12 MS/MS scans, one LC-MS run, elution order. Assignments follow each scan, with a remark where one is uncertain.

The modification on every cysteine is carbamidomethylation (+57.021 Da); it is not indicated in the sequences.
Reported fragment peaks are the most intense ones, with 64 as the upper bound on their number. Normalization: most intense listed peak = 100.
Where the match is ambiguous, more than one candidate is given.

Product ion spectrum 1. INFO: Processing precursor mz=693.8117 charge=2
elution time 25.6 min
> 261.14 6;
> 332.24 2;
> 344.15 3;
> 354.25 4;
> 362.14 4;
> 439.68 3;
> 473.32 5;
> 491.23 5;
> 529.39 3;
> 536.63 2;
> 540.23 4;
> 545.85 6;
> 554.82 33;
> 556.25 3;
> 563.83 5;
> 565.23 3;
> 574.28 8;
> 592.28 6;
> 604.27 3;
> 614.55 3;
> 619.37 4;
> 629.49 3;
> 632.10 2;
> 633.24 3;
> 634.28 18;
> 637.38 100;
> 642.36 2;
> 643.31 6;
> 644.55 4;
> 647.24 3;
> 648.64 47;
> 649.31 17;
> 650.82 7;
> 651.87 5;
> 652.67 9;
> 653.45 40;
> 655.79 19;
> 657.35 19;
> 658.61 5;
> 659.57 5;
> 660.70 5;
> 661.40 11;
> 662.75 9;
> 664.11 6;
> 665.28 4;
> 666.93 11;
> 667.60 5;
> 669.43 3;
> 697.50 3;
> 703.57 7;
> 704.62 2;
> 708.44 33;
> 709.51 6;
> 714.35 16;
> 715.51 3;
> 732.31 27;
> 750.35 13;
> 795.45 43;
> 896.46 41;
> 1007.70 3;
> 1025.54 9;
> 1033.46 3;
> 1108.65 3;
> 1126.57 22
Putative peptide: unidentified

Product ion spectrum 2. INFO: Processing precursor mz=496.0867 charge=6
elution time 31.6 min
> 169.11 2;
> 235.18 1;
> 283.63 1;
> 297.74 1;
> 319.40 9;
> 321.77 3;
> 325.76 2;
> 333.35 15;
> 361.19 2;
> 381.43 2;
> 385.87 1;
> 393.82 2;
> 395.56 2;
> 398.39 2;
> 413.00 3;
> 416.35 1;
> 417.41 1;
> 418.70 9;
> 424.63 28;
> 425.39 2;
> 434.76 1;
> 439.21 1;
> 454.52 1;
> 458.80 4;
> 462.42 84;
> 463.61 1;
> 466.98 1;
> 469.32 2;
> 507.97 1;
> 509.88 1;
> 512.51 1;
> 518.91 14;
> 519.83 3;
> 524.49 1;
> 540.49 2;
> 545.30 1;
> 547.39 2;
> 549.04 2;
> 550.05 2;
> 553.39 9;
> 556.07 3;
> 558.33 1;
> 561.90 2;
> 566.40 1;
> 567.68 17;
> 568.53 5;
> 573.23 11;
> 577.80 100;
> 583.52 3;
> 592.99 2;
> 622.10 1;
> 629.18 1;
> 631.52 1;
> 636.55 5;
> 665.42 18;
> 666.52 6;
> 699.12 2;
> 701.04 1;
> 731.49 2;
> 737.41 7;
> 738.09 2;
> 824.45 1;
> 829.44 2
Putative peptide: RKIPAVPN(deam)GTAAHGEAEPHGGHSGPELQR (75%)
Assigned peaks:
321.77 → y5 2+
333.35 → b6 2+
462.42 → y8 2+
553.39 → y16 3+
567.68 → b17 3+
636.55 → y12 2+
665.42 → b6
666.52 → b6 iso1
737.41 → y22 3+
829.44 → y16 2+

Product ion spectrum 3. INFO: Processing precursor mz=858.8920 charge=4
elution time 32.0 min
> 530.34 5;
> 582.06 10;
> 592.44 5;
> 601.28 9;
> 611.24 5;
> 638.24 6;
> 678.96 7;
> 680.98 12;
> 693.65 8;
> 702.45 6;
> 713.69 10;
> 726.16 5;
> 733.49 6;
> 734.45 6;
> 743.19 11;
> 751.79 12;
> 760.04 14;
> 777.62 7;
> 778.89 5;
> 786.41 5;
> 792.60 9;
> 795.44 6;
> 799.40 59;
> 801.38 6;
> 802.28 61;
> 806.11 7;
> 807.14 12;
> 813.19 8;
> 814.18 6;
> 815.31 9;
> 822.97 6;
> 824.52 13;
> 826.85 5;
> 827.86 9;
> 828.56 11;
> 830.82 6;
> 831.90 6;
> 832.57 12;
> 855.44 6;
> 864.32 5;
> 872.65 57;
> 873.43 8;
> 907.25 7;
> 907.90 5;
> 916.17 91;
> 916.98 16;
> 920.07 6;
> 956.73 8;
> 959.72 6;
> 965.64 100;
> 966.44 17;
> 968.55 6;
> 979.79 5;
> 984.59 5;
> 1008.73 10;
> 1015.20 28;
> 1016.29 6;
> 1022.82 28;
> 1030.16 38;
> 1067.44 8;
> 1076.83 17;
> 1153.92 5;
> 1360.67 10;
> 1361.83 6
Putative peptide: QSEPNSM(ox)DKNAGQVVSPQSAPACAENKNDVSR at M+1 (85%)
Assigned peaks:
582.06 → y16 3+
680.98 → y12 2+
702.45 → b13 2+
751.79 → b14 2+
760.04 → y14 2+
801.38 → b15 2+
815.31 → y7-NH3
832.57 → y7
872.65 → y16 2+
916.17 → y17 2+
965.64 → y18 2+
1015.20 → y19 2+
1030.16 → y29 3+
1360.67 → y12
1361.83 → y12 iso1

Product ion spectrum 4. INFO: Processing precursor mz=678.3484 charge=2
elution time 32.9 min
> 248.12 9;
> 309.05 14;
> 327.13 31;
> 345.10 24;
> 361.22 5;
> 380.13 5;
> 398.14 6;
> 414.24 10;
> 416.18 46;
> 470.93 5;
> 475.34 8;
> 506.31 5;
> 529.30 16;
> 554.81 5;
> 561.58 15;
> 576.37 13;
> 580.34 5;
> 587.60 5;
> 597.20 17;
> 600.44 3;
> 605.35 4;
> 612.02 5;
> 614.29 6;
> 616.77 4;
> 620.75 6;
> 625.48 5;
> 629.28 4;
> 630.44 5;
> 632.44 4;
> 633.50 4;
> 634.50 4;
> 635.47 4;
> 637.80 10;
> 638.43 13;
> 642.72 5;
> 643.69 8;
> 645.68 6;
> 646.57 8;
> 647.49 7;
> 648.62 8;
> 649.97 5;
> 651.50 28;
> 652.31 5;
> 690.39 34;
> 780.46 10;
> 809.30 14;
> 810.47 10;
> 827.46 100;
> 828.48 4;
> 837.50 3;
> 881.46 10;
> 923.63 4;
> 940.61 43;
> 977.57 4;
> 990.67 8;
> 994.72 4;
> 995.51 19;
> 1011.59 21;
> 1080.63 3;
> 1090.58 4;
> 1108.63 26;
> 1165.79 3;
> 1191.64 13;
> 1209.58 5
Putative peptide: (fo)-STQALHNTNLTK (90%)
Error: -1.4 ppm
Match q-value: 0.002
Protein match: Potassium/sodium hyperpolarization-activated cyclic nucleotide-gated channel 1 (Hcn1, O88704)
Taxon: Mus musculus
Assigned peaks:
248.12 → y2
327.13 → b3-H2O
345.10 → b3
361.22 → y3
398.14 → b4-H2O
414.24 → y7 2+
416.18 → b4
470.93 → y8 2+
475.34 → y4
506.31 → y9 2+
529.30 → b5
561.58 → y10-H2O 2+
576.37 → y5
690.39 → y6
780.46 → b7
827.46 → y7
828.48 → y7 iso1
881.46 → b8
940.61 → y8
977.57 → b9-H2O
995.51 → b9
1011.59 → y9
1080.63 → a10
1090.58 → b10-H2O
1108.63 → b10
1191.64 → b11-H2O
1209.58 → b11

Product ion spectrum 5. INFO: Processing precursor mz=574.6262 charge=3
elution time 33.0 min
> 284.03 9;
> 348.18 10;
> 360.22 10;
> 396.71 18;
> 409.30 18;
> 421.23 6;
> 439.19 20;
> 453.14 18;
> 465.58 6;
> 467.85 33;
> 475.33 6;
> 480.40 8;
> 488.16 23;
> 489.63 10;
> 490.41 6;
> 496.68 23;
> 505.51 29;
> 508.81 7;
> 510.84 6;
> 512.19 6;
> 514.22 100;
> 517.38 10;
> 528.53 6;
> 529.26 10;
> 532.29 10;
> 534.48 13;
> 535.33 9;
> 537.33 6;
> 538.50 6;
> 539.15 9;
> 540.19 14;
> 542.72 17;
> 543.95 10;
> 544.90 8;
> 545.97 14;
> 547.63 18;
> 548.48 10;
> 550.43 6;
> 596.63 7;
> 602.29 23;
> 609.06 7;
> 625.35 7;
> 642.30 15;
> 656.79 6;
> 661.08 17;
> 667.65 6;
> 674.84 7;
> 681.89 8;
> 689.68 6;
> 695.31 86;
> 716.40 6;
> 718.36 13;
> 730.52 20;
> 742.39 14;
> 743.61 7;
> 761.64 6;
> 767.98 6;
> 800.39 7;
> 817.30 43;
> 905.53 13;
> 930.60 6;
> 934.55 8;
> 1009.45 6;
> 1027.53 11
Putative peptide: QQS(-h2o)LQQPLSQNQQGR (75%)
Assigned peaks:
360.22 → y3
396.71 → b7 2+
409.30 → y7 2+
421.23 → b4-H2O
439.19 → b4
453.14 → b8 2+
488.16 → y4
496.68 → b9 2+
514.22 → y9 2+
602.29 → y5
642.30 → y11 2+
681.89 → b12 2+
695.31 → b6
817.30 → y7
905.53 → b8
1009.45 → y9-H2O
1027.53 → y9

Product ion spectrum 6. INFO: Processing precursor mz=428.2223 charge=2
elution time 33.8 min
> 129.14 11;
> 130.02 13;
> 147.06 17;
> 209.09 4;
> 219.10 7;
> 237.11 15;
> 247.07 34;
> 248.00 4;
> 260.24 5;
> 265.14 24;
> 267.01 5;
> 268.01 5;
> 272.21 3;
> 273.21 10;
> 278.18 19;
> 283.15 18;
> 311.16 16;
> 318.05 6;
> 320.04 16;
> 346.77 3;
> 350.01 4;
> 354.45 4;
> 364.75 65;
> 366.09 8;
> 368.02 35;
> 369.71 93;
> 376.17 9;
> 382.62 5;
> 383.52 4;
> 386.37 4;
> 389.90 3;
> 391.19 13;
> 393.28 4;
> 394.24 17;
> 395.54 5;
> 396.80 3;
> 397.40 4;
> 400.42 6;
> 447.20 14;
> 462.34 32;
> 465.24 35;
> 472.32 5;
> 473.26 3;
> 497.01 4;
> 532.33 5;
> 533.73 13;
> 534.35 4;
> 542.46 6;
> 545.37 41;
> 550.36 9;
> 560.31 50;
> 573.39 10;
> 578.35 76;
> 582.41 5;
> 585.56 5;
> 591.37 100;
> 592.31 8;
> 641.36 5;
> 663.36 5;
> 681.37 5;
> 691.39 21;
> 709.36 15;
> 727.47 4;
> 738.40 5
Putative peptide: (fo)-VHEALMK (90%)
Error: -2.3 ppm
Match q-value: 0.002
Assigned peaks:
129.14 → y1-H2O
130.02 → y1-NH3
147.06 → y1
237.11 → a2
247.07 → b2-H2O
260.24 → y2-H2O
265.14 → b2
278.18 → y2
364.75 → y6 2+
366.09 → a3
376.17 → b3-H2O
391.19 → y3
394.24 → b3
447.20 → b4-H2O
462.34 → y4
465.24 → b4
550.36 → a5
560.31 → b5-H2O
573.39 → y5-H2O
578.35 → b5
591.37 → y5
592.31 → y5 iso1
681.37 → a6
691.39 → b6-H2O
709.36 → b6

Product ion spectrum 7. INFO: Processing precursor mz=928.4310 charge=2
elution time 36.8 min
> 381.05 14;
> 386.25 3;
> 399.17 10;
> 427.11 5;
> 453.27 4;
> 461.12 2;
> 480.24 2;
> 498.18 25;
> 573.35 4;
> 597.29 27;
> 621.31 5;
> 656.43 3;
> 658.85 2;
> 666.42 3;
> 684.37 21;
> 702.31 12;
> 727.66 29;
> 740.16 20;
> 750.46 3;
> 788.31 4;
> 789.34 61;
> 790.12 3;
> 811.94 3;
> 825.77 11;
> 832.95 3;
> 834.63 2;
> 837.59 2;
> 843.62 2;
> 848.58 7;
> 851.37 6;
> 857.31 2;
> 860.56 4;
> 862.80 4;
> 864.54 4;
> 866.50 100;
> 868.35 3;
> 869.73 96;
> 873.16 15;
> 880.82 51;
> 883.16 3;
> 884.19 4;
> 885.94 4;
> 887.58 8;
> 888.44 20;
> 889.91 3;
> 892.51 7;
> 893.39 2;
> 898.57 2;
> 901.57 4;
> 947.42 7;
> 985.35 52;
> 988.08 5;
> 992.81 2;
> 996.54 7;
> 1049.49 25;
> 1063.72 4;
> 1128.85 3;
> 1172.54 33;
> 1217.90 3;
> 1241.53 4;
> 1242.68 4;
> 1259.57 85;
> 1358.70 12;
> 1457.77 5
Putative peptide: (fo)-NAGQVVSPQSAPACAENK (90%)
Error: -3.0 ppm
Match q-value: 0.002
Assigned peaks:
381.05 → b4-H2O
399.17 → b4
461.12 → y4
480.24 → b5-H2O
498.18 → b5
597.29 → b6
621.31 → y5
656.43 → a7
666.42 → b7-H2O
684.37 → b7
789.34 → y7
892.51 → b9-NH3
893.39 → b9-NH3 iso1
947.42 → y9
996.54 → b10
1049.49 → b11-H2O
1172.54 → y11
1241.53 → y12-H2O
1259.57 → y12
1358.70 → y13
1457.77 → y14

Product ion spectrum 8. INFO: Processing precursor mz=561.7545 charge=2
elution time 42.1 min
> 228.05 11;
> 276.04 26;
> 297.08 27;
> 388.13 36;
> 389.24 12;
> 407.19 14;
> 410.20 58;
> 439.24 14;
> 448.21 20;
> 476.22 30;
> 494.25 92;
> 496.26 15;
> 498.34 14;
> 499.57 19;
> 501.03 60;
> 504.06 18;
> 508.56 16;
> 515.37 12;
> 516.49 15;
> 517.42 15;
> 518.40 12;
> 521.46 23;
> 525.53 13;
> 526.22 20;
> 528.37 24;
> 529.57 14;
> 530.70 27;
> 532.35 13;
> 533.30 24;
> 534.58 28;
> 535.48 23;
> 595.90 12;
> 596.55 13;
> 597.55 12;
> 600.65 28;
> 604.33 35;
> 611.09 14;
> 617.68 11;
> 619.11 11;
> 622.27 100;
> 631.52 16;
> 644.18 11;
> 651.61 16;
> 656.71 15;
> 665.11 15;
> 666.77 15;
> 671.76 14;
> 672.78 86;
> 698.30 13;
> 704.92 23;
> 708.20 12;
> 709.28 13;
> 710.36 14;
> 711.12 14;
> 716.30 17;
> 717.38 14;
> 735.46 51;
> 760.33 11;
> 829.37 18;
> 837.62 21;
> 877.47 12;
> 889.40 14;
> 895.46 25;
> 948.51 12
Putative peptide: (fo)-AQCIQSMTR (90%)
Error: -1.2 ppm
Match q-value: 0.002
Assigned peaks:
228.05 → b2
276.04 → y2
388.13 → b3
407.19 → y3
448.21 → y7 2+
476.22 → y4-H2O
494.25 → y4
622.27 → y5
698.30 → b6-H2O
716.30 → b6
735.46 → y6
829.37 → b7-H2O
895.46 → y7

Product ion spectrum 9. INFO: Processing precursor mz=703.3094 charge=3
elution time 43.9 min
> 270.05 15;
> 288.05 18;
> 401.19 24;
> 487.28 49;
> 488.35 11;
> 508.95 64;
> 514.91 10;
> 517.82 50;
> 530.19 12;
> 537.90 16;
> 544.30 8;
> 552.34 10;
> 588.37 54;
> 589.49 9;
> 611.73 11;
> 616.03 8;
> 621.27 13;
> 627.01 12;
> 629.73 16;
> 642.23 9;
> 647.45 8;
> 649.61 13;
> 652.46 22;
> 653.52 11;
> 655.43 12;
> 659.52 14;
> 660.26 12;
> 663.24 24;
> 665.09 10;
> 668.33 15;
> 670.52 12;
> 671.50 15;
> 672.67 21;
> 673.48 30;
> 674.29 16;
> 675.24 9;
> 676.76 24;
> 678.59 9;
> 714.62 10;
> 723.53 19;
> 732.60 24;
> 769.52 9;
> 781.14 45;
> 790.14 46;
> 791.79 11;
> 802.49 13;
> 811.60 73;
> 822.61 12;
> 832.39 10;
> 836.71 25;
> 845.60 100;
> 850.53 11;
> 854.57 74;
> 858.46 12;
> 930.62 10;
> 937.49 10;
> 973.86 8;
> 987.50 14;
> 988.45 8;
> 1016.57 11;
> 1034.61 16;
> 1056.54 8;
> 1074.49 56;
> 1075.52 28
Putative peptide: (fo)-DSGLEDGRESPSFDTPSQR (80%); or DS(fo)GLEDGRESPSFDTPSQR (5%)
Protein match: Sodium-driven chloride bicarbonate exchanger (Slc4a10, Q5DTL9)
Taxon: Mus musculus
Assigned peaks, assuming the first:
288.05 → b3
401.19 → b4
487.28 → y4
488.35 → y4 iso1
508.95 → y9-H2O 2+
517.82 → y9 2+
530.19 → b5
537.90 → b10 2+
588.37 → y5
589.49 → y5 iso1
629.73 → b12 2+
732.60 → y13 2+
790.14 → y14 2+
802.49 → b15-H2O 2+
811.60 → b15 2+
832.39 → y7-H2O
845.60 → y15-H2O 2+
850.53 → y7
854.57 → y15 2+
858.46 → b8
937.49 → y8
973.86 → y18-H2O 2+
987.50 → b9
988.45 → b9 iso1
1034.61 → y9
1074.49 → b10
1075.52 → b10 iso1

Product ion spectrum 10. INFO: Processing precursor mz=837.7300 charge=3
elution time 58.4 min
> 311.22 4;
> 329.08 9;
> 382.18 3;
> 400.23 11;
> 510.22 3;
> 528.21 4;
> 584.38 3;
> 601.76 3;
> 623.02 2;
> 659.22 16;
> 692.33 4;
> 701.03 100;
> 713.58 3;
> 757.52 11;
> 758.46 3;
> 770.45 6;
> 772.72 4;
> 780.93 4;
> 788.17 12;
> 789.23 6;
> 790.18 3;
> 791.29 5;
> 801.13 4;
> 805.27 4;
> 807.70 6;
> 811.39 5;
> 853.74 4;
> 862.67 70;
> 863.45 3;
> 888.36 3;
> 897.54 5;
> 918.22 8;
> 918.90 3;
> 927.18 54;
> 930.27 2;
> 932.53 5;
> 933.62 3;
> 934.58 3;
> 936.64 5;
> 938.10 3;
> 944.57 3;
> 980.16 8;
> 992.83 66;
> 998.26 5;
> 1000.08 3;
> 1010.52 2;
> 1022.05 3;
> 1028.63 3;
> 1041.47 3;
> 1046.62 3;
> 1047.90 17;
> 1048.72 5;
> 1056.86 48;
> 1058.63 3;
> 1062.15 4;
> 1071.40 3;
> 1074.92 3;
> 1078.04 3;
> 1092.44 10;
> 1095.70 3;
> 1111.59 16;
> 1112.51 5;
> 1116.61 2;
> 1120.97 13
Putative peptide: (fo)-DQGAQMEPLLPTRNDEEAVVDR (90%)
Error: -1.0 ppm
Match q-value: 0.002
Assigned peaks:
329.08 → b3
400.23 → b4
528.21 → b5
659.22 → b6
701.03 → y12 2+
757.52 → y13 2+
788.17 → b7
789.23 → b7 iso1
862.67 → y15 2+
927.18 → y16 2+
932.53 → y8
933.62 → y8 iso1
992.83 → y17 2+
998.26 → b9
1047.90 → y18-H2O 2+ or y18-NH3 2+
1056.86 → y18 2+
1062.15 → b19 2+
1092.44 → y19 2+
1111.59 → b10 or b20 2+
1120.97 → y20 2+

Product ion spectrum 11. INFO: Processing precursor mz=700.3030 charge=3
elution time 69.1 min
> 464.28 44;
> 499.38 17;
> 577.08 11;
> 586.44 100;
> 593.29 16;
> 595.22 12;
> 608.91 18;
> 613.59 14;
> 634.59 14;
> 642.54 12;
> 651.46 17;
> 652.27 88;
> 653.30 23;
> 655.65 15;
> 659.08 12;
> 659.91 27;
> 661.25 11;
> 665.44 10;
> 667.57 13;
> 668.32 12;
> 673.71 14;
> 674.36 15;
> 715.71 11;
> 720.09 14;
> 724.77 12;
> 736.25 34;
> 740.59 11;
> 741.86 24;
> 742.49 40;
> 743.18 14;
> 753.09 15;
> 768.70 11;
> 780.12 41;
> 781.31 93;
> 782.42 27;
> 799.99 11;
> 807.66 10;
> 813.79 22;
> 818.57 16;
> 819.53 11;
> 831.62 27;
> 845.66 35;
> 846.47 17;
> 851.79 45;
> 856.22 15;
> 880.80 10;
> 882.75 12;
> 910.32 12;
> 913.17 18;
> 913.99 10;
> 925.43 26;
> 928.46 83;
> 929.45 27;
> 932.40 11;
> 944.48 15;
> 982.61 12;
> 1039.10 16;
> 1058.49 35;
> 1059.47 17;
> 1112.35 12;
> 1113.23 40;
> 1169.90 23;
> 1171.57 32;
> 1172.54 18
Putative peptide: (fo)-THNSALEYNIFEGMECR (40%); or THNS(fo)ALEYNIFEGMECR (10%)
Assigned peaks, assuming the first:
464.28 → y3
586.44 → b10 2+
595.22 → y4
652.27 → y5
653.30 → y5 iso1
659.91 → y10 2+ or b11 2+
753.09 → b13 2+
781.31 → y6
782.42 → y6 iso1
818.57 → b14 2+
928.46 → y7
929.45 → y7 iso1
944.48 → b8
1058.49 → b9
1059.47 → b9 iso1
1171.57 → b10
1172.54 → b10 iso1

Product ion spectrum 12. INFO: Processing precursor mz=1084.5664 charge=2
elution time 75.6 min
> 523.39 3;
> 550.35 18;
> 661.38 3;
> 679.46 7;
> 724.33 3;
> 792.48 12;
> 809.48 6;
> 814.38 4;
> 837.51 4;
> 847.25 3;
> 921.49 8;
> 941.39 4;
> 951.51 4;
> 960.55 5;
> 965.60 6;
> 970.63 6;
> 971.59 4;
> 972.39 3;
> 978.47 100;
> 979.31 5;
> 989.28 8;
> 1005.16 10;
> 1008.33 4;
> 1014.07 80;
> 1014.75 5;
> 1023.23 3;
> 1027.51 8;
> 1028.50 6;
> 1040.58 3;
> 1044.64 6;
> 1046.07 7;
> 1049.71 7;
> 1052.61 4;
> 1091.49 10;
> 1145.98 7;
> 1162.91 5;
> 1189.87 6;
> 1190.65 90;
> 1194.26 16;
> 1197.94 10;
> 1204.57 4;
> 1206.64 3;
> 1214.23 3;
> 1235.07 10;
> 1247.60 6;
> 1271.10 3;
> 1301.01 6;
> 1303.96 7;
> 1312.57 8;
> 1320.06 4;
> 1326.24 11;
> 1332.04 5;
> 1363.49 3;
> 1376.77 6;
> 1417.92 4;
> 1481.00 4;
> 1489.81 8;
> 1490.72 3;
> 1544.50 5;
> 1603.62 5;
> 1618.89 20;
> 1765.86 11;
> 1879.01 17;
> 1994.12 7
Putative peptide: (fo)-IPPGAEASNILVGELEFLDR (90%)
Error: +1.0 ppm
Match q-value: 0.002
Assigned peaks:
550.35 → y4
661.38 → y5-H2O
679.46 → y5
792.48 → y6
837.51 → a9
921.49 → y7
965.60 → y18 2+
978.47 → y8 or b10
1005.16 → y19-H2O 2+
1014.07 → y19 2+
1091.49 → b11
1190.65 → y10
1247.60 → b13
1376.77 → b14
1417.92 → y12
1489.81 → b15
1490.72 → b15 iso1
1618.89 → b16
1765.86 → b17
1879.01 → b18
1994.12 → b19

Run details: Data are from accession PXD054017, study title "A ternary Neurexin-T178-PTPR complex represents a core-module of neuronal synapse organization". Species in the dataset: Mus musculus and Rattus norvegicus. Multi-epitope affinity purifications with many antibodies against synaptic proteins, using solubilized mouse brain membranes, were analysed by label-free MS to map trans-synaptic protein networks; IgG and target-knockout APs serve as negative controls. Knockdown of the tetraspanin T178B in cultured neurons tested its role in the Neurexin-T178-PTPR core module. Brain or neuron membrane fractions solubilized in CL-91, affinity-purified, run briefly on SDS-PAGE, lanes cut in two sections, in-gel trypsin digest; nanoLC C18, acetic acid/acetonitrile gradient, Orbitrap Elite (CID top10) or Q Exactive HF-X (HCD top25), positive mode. Experimental condition: material: brain membrane fraction; treatment: affinity purification with anti-TAFA2; method: Orbitrap Elite, CID top10. For digestion, trypsin was used. Fragmentation | CID. MS2 resolution: low (0.5 m/z tolerance).